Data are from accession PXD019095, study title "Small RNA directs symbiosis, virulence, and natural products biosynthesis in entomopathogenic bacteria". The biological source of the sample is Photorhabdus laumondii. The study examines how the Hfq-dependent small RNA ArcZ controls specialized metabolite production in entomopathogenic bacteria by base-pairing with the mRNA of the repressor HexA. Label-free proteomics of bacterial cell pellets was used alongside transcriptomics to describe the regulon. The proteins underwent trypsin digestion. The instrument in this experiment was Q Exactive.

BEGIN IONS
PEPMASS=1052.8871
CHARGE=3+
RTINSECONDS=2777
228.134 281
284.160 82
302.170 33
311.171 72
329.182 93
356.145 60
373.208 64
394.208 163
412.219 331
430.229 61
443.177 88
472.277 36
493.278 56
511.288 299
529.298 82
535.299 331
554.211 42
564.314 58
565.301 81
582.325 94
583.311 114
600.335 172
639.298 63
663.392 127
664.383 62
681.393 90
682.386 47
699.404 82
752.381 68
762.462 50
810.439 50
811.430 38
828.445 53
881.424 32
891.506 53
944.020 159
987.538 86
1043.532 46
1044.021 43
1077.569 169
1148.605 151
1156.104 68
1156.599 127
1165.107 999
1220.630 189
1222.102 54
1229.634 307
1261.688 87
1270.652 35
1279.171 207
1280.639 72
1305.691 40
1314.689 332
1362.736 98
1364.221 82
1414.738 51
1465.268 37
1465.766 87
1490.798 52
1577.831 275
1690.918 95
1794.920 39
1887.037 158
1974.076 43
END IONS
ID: NITTVAVEPEESPVISQTLAGEEVKPGPHK
How sure: 99%
Chemical formula: C138H226N36O48
Calculated monoisotopic mass: 3155.6350 Da
Share of listed intensity explained: 88%
Cleavages seen: 20 of 29
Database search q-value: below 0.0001
From protein: Cysteine synthase (cysK, A0A6L9JIC4)
Protein positions: 196-225
Organism: Photorhabdus laumondii
Stretches of unproven order: N1-I2, P9-E11, P13-V14, G21-E22, P26-K30
Fragment matches:
* 1165.11 = y22^2+
* 1314.69 = y25^2+
* 412.22 = b4-H2O
* 535.30 = y5
* 1229.63 = y23^2+
* 511.29 = b5-H2O
* 228.13 = b2
* 1577.83 = y15
* 1279.17 = y24^2+
* 1220.63 = y23-H2O^2+
* 600.34 = b6
* 1077.57 = y10
* 944.02 = y18^2+
* 1887.04 = y18
* 1148.61 = y11
* 1156.60 = y22-NH3^2+
* 663.39 = y6
* 583.31 = b6-NH3
* 1362.74 = y13
* 1690.92 = y16
* 582.33 = b6-H2O
* 329.18 = b3
* 681.39 = b7-H2O
* 443.18 = internal PEES
* 1465.77 = y28^2+ M+1
* 1261.69 = y12
* 987.54 = y19^2+
* 699.40 = b7
* 284.16 = internal SPV
* 529.30 = b5
* 1364.22 = y26^2+
* 311.17 = b3-H2O
* 1156.10 = y22-H2O^2+
* 373.21 = internal TTVA
* 639.30 = internal PEESPV
* 430.23 = b4
* 356.15 = internal EPE
* 891.51 = y8
* 828.45 = b8
* 1490.80 = y14
* 1414.74 = y27^2+
* 762.46 = y7
* 810.44 = b8-H2O
* 682.39 = b7-H2O M+1
* 1974.08 = y19
* 1794.92 = b17
* 811.43 = b8-H2O M+1
* 1465.27 = y28^2+
* 302.17 = internal TTV